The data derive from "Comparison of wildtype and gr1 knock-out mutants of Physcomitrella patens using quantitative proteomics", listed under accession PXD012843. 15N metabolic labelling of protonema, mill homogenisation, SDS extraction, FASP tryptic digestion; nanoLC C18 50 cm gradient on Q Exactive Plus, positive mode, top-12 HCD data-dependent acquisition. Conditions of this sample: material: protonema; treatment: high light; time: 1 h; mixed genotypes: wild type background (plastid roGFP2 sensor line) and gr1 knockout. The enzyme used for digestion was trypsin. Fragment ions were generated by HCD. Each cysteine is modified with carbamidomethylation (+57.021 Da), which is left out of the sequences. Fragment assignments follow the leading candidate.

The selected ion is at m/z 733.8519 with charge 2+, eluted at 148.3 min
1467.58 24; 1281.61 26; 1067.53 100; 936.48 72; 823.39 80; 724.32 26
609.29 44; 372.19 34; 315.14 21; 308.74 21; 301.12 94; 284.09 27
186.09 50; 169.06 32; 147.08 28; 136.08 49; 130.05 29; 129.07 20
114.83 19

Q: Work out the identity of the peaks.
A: b2-NH3 169.06 | b2 186.09 | b3-NH3 284.09 | b3 301.12 | y5 609.29 | y6 724.32 | y7 823.39 | y8 936.48 | y9 1067.53 | y11 1281.61

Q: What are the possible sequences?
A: GQDVMIVDEFTGR, almost certain, 99%

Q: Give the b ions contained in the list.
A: b2 and b3.

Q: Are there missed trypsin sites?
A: None were missed.

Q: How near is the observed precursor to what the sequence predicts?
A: The m/z should be 733.8508 in theory, so the error is +1.4 ppm.

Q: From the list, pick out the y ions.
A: y5, y6, y7, y8, y9 and y11.